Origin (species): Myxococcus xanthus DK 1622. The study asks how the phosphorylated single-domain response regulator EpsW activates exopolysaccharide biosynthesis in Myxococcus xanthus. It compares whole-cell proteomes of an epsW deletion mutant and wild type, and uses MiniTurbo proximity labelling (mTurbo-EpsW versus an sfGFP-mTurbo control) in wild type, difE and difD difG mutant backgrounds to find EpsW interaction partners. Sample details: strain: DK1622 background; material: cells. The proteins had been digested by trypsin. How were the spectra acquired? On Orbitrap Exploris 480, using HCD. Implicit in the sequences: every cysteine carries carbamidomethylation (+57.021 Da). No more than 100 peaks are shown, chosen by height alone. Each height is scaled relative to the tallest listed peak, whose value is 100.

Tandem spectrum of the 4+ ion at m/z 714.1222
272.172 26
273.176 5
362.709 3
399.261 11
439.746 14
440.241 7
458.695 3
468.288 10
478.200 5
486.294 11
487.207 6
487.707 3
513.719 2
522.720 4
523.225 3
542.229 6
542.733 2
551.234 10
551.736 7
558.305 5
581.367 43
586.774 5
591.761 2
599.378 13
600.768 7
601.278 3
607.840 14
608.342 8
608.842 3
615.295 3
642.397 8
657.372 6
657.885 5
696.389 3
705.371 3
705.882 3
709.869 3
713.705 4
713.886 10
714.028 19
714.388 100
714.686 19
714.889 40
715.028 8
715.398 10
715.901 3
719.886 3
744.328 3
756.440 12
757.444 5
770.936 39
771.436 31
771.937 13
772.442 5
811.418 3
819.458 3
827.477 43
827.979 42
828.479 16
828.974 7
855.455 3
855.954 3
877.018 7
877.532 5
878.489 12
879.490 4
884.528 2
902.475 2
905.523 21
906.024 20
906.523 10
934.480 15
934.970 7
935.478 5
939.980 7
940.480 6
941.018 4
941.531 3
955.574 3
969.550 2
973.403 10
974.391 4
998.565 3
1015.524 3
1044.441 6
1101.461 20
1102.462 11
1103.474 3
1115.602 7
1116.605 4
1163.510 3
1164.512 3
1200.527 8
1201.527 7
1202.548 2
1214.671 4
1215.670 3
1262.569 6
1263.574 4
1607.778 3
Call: TGHATFEDGGAGVILNVVCAKPNELKR (prob. 98%)
Theoretical neutral mass: 2852.4603 Da; Matched intensity: 49%; Protein match: DUF1449 family protein (MXAN_3570, Q1D6G3); Protein positions: 404-430; Protein's organism: Myxococcus xanthus; Residues the ladder does not order: T1-F6, D8-G9, L15-N16, P22-R27
Annotation: 827.477 y14 2+, 827.979 y14 2+ M+1, 770.936 y13 2+, 771.436 y13 2+ M+1, 905.523 y16 2+, 1101.461 b12, 906.024 y16 2+ M+1, 828.479 y14 2+ M+2, 607.840 y10 2+, 771.937 y13 2+ M+2, 756.440 y6, 1102.462 b12 M+1, 551.234 b12 2+, 973.403 b10, 906.523 y16 2+ M+2, 608.342 y10 2+ M+1, 1200.527 b13, 600.768 b13 2+, 828.974 y14 2+ M+3, 877.018 y15 2+, 1201.527 b13 M+1, 1115.602 y9, 551.736 b12 2+ M+1, 657.372 y11 2+, 542.229 b12-H2O 2+, 487.207 b10 2+, 1044.441 b11, 558.305 y9 2+, 757.444 y6 M+1, 478.200 b10-H2O 2+, 772.442 y13 2+ M+3, 522.720 b11 2+, 1214.671 y10, 1116.605 y9 M+1, 705.882 y12-NH3 2+, 615.295 b6, 458.695 b9 2+, 955.574 y8, 744.328 b7, 487.707 b10 2+ M+1, 1215.670 y10 M+1, 1103.474 b12 M+2, 709.869 parent-NH3 4+, 523.225 b11 2+ M+1, 608.842 y10 2+ M+2, 884.528 y7, 969.550 y18 2+, 513.719 b11-H2O 2+, 542.733 b12-H2O 2+ M+1, 591.761 b13-H2O 2+